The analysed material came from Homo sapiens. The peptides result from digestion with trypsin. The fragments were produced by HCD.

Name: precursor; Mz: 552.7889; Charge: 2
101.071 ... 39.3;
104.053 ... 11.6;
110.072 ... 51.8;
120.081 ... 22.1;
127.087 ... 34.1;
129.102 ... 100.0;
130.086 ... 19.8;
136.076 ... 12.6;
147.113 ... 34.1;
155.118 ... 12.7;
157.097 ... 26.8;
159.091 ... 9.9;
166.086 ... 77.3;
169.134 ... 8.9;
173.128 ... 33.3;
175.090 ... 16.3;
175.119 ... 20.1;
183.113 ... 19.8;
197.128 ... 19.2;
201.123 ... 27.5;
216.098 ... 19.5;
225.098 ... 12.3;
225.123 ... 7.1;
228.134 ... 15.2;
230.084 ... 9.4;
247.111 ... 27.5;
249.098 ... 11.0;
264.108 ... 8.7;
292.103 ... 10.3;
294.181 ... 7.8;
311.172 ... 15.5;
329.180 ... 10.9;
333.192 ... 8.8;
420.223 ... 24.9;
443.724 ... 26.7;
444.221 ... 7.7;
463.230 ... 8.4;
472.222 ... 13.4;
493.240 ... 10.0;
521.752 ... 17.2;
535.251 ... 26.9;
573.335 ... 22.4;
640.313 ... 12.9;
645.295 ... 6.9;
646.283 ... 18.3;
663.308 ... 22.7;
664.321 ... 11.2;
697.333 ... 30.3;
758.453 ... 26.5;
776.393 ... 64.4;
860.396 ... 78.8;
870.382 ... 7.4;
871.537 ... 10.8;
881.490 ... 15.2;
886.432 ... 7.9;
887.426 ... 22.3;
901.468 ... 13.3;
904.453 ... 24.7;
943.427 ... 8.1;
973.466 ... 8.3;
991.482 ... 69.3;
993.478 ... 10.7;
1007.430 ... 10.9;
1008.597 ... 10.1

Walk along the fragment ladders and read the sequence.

The precursor sits at m/z 552.7889 with charge 2+, so the neutral mass is 1103.563 Da.

y ladder, starting at 19.018 for water plus a proton, read from the C-terminus:
y1 147.113: +128.095 = K
y2 333.192: +186.079 = W
y3 420.223: +87.031 = S
y4 535.251: +115.028 = D
y5 663.308: +128.057 = Q
y6 776.393: +113.085 = L/I
y7 904.453: +128.060 = Q
y8 991.482: +87.029 = S
Last y ion to MH+: 113.09 = L/I

Reading the b ions from the N-terminus, with a proton (1.007) as the start:
b2 201.123: +200.116 = a gap that could be L/I + S, or T + V
b3 329.180: +128.057 = Q

The match is ISQLQDSWK (calculated mass 1103.561 Da). These steps cannot tell L from I.

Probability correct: 99%
Labelled peaks: 101.071: immonium Q, 129.102: y1-H2O, 130.086: y1-NH3, 147.113: y1, 159.091: immonium W, 173.128: a2, 183.113: b2-H2O, 201.123: b2, 311.172: b3-H2O, 329.180: b3, 333.192: y2, 420.223: y3, 443.724: y7-H2O++, 444.221: y7-NH3++, 535.251: y4, 645.295: y5-H2O, 646.283: y5-NH3, 663.308: y5, 776.393: y6, 886.432: y7-H2O, 887.426: y7-NH3, 904.453: y7, 973.466: y8-H2O, 991.482: y8